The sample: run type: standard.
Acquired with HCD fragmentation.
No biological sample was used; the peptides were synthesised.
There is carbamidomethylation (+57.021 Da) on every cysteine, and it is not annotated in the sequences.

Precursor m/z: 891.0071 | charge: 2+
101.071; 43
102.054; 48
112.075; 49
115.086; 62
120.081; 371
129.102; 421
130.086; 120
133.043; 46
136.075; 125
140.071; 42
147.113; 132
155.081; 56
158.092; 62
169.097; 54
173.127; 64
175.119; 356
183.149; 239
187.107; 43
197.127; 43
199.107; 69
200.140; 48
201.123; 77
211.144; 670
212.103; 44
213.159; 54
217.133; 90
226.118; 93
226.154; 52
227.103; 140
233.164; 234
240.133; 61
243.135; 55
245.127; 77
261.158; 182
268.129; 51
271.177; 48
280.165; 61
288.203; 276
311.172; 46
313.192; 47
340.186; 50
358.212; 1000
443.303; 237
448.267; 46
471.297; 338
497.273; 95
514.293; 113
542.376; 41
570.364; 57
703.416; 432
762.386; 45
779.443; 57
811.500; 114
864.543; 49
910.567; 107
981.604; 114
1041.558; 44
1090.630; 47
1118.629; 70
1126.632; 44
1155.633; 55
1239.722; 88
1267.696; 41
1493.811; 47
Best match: FIDGPNRAVALLPELR
Certainty: near certain, 99%
Chemical formula: C81H133N23O22; Error: +0.1 ppm; Intensity explained: 34%; Bonds covered: 9 of 15
Peak assignments:
mz,ion
102.054,immonium E
120.081,immonium F
158.092,y1-NH3
175.119,y1
233.164,a2
261.158,b2
271.177,y2-NH3
288.203,y2
340.186,LPE internal
497.273,y4-NH3
514.293,y4
703.416,y13 2+
811.500,y7
910.567,y8
981.604,y9
1041.558,b10
1239.722,a12
1267.696,b12
1493.811,b14